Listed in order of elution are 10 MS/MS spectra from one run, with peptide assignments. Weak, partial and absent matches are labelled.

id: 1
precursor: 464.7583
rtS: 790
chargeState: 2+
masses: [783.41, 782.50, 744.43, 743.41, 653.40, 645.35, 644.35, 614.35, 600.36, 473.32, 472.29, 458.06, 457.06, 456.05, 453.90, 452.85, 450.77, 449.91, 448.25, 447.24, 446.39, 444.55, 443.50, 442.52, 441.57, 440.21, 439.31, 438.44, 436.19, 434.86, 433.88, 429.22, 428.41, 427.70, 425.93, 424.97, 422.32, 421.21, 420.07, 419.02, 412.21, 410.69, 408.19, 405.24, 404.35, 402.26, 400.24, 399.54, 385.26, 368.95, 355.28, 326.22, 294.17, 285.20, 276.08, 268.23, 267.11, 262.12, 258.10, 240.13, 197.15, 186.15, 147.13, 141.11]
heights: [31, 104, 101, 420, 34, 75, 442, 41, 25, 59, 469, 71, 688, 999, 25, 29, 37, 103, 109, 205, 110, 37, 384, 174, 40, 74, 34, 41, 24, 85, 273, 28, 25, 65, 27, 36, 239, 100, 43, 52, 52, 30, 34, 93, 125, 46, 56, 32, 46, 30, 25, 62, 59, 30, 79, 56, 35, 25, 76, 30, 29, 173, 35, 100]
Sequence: [Carbamidomethyl]-KVGDPVEK
Confidence: 85%
Alternative assignments: K[Carbamidomethyl]VGDPVEK 5%
The doubt is over which residue is modified.
Assignments (best match): {"456.05": "precursor-H2O++", "472.29": "y4+", "644.35": "y6+", "743.41": "y7+", "186.15": "b1+", "782.50": "b7+", "744.43": "y7+ isotope", "276.08": "y2+", "645.35": "y6+ isotope", "440.21": "b4-NH3+", "473.32": "y4+ isotope", "268.23": "b2-NH3+", "147.13": "y1+", "267.11": "b2-H2O+", "653.40": "b6+", "783.41": "b7+ isotope", "285.20": "b2+", "429.22": "a4+"}

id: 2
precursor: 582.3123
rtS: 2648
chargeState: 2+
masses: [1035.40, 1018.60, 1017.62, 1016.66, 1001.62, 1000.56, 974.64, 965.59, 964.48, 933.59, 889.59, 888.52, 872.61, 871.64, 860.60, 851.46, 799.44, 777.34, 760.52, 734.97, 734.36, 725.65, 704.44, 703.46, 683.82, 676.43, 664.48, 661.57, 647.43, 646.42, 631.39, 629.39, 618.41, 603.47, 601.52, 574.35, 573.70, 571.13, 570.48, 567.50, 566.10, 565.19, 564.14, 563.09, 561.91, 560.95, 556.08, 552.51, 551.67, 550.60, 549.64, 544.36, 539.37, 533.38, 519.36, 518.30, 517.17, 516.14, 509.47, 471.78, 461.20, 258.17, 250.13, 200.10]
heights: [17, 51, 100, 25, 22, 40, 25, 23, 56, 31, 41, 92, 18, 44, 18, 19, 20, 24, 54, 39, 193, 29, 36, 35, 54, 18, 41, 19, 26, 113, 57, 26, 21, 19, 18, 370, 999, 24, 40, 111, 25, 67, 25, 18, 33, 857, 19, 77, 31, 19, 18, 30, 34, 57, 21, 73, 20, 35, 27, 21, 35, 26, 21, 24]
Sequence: [Carbamyl]-RLGYIGGQEK
Confidence: 85%
Assignments: {"573.70": "precursor-H2O++", "646.42": "b5+", "1017.62": "b9+", "888.52": "b8+", "518.30": "y5+", "533.38": "b4+", "631.39": "y6+", "964.48": "y9+", "760.52": "b7+", "1018.60": "b9+ isotope", "889.59": "b8+ isotope", "1000.56": "b9-NH3+", "703.46": "b6+", "461.20": "y4+", "629.39": "b5-NH3+", "647.43": "b5+ isotope", "258.17": "y2-H2O+", "200.10": "b1+", "965.59": "y9+ isotope", "1001.62": "b9-NH3+ isotope", "519.36": "y5+ isotope", "618.41": "a5+"}

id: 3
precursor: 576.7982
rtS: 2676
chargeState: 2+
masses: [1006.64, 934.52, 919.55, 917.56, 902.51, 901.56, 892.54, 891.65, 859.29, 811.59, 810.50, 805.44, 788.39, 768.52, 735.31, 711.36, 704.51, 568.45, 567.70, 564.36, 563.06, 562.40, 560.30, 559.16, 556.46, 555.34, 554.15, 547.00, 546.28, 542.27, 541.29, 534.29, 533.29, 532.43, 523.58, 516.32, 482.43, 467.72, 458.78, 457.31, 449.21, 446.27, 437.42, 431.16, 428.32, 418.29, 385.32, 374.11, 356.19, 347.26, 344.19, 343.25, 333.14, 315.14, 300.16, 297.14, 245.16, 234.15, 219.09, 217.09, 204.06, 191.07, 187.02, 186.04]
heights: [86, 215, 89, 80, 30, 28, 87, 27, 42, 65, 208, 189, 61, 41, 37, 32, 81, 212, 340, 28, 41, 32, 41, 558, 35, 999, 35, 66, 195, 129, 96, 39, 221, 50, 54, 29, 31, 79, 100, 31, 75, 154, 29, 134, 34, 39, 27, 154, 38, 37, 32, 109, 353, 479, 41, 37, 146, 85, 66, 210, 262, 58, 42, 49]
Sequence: AFETK[Carbamyl]DAISK
Confidence: 90%
Assignments: {"567.70": "precursor-H2O++", "533.29": "y5+", "934.52": "y8+", "217.09": "y2-NH3+", "805.44": "y7+", "431.16": "b4-H2O+", "458.78": "y8-H2O++", "541.29": "y9++", "919.55": "b8+", "1006.64": "b9+", "234.15": "y2+", "704.51": "y6+", "917.56": "y8-NH3+", "467.72": "y8++", "449.21": "b4+", "219.09": "b2+", "191.07": "a2+", "418.29": "y4+", "534.29": "y5+ isotope", "347.26": "y3+", "735.31": "b6+", "902.51": "b8-NH3+", "516.32": "y5-NH3+", "901.56": "b8-H2O+"}

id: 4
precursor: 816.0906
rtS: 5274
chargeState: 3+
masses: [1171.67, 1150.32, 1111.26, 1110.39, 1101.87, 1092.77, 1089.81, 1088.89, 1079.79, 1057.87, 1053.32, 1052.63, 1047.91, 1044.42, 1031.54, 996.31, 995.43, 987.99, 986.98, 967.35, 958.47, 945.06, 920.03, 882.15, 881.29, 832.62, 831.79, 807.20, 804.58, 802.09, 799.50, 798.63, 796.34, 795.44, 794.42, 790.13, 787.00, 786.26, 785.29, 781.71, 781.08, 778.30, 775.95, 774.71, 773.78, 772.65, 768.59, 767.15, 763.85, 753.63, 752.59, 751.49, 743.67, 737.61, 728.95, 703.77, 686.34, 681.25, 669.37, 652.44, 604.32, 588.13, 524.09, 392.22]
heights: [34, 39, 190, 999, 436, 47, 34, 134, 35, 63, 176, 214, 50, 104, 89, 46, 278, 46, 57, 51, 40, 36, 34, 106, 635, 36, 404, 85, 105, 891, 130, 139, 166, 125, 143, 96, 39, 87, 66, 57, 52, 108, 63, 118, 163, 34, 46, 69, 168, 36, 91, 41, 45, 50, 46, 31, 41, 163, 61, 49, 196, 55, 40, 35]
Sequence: NLDDGK[Carbamyl]VDSVSVQPVRGVYEVK
Confidence: 85%
Assignments: {"1110.39": "y20++", "881.29": "y16++", "831.79": "y15++", "995.43": "y18++", "1052.63": "y19++", "604.32": "b17+++", "681.25": "y12++", "773.78": "y14++", "778.30": "y21+++", "790.13": "b15-H2O++", "785.29": "b7+", "669.37": "b6-NH3+", "686.34": "b6+"}

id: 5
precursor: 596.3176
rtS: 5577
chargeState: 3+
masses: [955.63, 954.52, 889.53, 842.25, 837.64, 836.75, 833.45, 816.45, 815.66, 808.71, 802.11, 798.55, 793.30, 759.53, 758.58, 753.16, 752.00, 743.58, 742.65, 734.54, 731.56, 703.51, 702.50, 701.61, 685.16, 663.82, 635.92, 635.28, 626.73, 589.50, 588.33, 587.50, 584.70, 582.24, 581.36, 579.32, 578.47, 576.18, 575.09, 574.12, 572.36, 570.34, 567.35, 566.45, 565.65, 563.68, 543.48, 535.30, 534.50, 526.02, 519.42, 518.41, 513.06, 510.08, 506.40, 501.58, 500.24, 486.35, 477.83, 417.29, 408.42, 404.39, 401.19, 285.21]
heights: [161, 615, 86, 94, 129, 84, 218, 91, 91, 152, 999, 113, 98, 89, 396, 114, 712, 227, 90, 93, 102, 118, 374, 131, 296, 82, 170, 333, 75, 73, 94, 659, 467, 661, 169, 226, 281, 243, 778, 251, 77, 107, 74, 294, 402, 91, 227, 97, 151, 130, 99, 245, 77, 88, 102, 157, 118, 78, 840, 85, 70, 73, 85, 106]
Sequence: AISFVGSK[Carbamyl]PVGEYVYK
Confidence: 90%
Assignments: {"802.11": "y14++", "477.83": "y8++", "954.52": "y8+", "758.58": "y13++ or y6+", "635.28": "y11++", "685.16": "y12++", "518.41": "b5+", "833.45": "b8+", "955.63": "y8+ isotope", "519.42": "b5+ isotope", "563.68": "y9++", "401.19": "b4-H2O+", "417.29": "b8++", "572.36": "y4+", "408.42": "b8-H2O++"}

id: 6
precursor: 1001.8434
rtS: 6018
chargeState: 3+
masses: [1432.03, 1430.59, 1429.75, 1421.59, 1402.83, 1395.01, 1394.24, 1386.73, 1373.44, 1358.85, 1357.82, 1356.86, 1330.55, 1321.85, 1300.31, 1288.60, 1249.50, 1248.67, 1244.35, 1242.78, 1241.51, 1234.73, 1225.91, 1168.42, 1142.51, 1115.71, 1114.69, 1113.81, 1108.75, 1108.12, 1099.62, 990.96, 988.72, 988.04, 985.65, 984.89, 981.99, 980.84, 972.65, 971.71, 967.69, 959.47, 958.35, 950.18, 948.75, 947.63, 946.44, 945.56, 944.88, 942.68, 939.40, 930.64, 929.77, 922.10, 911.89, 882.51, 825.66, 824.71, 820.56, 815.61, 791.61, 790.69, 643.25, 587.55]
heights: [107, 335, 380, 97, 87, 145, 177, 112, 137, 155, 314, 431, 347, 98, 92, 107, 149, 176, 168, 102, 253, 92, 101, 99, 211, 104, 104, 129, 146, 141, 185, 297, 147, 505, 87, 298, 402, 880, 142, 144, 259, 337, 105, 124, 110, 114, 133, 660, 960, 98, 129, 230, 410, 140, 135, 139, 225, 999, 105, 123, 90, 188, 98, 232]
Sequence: [Carbamyl]-EVPGVRQYVAVDGGMNDNIRPALYQAK
Confidence: 25%
Assignments: {"824.71": "y15++", "944.88": "y26+++", "1356.86": "b12+", "929.77": "b25+++", "1357.82": "b12+ isotope", "1241.51": "b11+", "587.55": "y10++", "1142.51": "b10+", "1288.60": "y11+", "1402.83": "y12+"}

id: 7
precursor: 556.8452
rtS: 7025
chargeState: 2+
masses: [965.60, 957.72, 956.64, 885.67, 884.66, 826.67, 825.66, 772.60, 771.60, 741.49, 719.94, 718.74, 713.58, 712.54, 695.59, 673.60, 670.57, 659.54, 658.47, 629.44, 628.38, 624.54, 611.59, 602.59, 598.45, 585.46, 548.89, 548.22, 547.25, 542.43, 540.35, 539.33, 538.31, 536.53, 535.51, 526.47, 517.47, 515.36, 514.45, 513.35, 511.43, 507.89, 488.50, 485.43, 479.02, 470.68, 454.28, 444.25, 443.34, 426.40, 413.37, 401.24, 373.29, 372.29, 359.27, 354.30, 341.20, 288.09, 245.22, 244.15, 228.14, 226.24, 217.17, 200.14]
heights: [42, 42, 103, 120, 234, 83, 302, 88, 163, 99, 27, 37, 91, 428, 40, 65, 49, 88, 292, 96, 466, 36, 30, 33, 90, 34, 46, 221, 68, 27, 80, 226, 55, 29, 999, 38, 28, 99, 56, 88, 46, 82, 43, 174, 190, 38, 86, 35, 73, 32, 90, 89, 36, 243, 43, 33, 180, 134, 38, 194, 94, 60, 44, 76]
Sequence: [Carbamyl]-LMINLLKPK
Confidence: 90%
Assignments: {"628.38": "b5+", "712.54": "y6+", "825.66": "y7+", "372.29": "y3+", "548.22": "precursor-H2O++", "244.15": "y2+", "479.02": "y8++", "485.43": "y4+", "288.09": "b2+", "956.64": "y8+", "741.49": "b6+", "515.36": "b4+", "629.44": "b5+ isotope", "713.58": "y6+ isotope", "598.45": "y5+", "413.37": "y7++", "401.24": "b3+", "826.67": "y7+ isotope", "226.24": "y2-H2O+", "957.72": "y8+ isotope", "354.30": "y3-H2O+"}

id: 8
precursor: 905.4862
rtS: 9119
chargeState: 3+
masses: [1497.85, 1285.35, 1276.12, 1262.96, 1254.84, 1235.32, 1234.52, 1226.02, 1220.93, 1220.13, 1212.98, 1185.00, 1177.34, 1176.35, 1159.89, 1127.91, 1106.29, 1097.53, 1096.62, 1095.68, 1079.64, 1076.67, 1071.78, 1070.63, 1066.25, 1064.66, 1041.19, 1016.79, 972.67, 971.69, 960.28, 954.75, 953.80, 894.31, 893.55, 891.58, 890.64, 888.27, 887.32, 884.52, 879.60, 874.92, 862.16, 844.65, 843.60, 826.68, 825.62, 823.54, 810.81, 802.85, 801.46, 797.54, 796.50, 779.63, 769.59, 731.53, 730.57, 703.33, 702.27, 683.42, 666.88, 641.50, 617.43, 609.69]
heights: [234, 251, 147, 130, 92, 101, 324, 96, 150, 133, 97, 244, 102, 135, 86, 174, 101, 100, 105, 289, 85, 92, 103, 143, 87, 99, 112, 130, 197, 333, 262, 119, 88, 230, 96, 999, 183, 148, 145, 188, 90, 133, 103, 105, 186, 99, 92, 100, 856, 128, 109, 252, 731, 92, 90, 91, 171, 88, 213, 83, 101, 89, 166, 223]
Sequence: [Carbamyl]-LELRQLPSDASEDFVQILRNVTK
Confidence: 75%
Assignments: {"810.81": "y14++ or y21+++", "796.50": "b6+", "971.69": "y8+", "1234.52": "b21++", "1095.68": "b9+", "960.28": "y17++", "797.54": "b6+ isotope", "1185.00": "b20++", "1497.85": "b13+", "609.69": "y10++", "972.67": "y8+ isotope", "843.60": "y7+", "1127.91": "b19++", "730.57": "y6+", "617.43": "y5+", "1070.63": "y9+", "1016.79": "y18++", "1096.62": "b9+ isotope", "844.65": "y7+ isotope", "1071.78": "y9+ isotope", "666.88": "y11++", "893.55": "b7+", "825.62": "y7-H2O+", "683.42": "b5+"}

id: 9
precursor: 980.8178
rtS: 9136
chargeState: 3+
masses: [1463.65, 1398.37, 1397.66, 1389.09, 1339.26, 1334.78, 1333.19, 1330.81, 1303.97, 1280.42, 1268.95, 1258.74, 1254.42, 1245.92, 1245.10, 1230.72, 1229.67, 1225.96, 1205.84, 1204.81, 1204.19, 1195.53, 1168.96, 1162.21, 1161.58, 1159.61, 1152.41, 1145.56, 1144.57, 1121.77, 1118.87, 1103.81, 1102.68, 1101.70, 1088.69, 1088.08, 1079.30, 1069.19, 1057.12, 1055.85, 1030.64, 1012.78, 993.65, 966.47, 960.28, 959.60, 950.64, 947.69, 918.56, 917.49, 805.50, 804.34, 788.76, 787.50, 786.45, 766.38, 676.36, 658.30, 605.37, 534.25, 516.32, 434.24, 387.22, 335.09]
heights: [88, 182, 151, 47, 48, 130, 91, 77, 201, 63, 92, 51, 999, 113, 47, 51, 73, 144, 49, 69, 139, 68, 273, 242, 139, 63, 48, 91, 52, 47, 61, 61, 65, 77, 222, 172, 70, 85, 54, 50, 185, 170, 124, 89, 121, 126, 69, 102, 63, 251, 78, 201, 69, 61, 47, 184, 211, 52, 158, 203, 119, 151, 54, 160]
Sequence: [Carbamyl]-GYAVGQFNLNNLEFTQAILQAAEEEK
Confidence: 80%
Assignments: {"1254.42": "y22++", "1168.96": "b21++", "917.49": "y8+", "676.36": "y6+", "534.25": "y4+", "1303.97": "y23++", "804.34": "y7+", "1030.64": "y9+", "766.38": "b7+", "1088.08": "y19++", "1012.78": "b18++", "335.09": "b3+", "605.37": "y5+", "1397.66": "b25++", "434.24": "b4+", "1225.96": "y21++", "1161.58": "y20++", "1204.19": "b22++", "1334.78": "b12+", "993.65": "b9+", "1268.95": "b23++", "1333.19": "b24++", "1463.65": "b13+", "1069.19": "b19++", "805.50": "y7+ isotope", "1330.81": "y12+", "1101.70": "y10+", "1229.67": "y11+", "1102.68": "y10+ isotope", "918.56": "y8+ isotope", "1159.61": "b21-H2O++", "787.50": "y7-NH3+", "387.22": "y3-H2O+", "658.30": "y6-H2O+", "1230.72": "y11+ isotope", "1339.26": "y24++", "786.45": "y7-H2O+"}

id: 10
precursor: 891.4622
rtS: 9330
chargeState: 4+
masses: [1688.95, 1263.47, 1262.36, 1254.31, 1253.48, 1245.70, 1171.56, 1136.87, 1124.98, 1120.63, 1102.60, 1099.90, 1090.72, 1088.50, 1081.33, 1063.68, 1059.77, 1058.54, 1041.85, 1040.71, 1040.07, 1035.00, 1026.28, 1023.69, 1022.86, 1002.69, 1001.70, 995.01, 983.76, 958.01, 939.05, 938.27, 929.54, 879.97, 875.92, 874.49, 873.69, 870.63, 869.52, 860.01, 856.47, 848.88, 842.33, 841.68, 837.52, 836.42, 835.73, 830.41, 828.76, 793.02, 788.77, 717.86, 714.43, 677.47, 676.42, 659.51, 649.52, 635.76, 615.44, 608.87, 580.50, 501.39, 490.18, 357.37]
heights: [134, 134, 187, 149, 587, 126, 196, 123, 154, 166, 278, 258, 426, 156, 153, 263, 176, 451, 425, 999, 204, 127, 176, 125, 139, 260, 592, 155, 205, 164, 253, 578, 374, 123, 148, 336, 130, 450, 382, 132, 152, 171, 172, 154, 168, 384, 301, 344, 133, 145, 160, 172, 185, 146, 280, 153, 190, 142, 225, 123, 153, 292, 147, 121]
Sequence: [Carbamyl]-ITVSNGVLNVPNNPIIPFIEGDGTGPDIWNAASK
Confidence: 35%
Assignments: {"1040.71": "b10+", "1001.70": "y9+", "1253.48": "b24++", "938.27": "y18++", "1058.54": "y10+", "1090.72": "y21-H2O++", "1041.85": "b10+ isotope", "501.39": "y9++", "676.42": "y6+", "1002.69": "y9+ isotope", "1099.90": "y21++", "615.44": "b6+", "1262.36": "y24++", "714.43": "b7+", "1120.63": "b11-NH3+", "1088.50": "b20++", "580.50": "y11++", "659.51": "y6-NH3+", "677.47": "y6+ isotope", "1688.95": "b16+", "608.87": "y12++", "357.37": "b3+"}

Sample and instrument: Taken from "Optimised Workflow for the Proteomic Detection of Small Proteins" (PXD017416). Source species: Bacillus subtilis subsp. subtilis str. 168. Experimental condition: strain: 168 trp+; material: cells; extract: Lys-C digest; method: LTQ Orbitrap Elite, CID. Fragmentation used: CID. Low-resolution MS/MS; allow 0.5 m/z on fragment masses.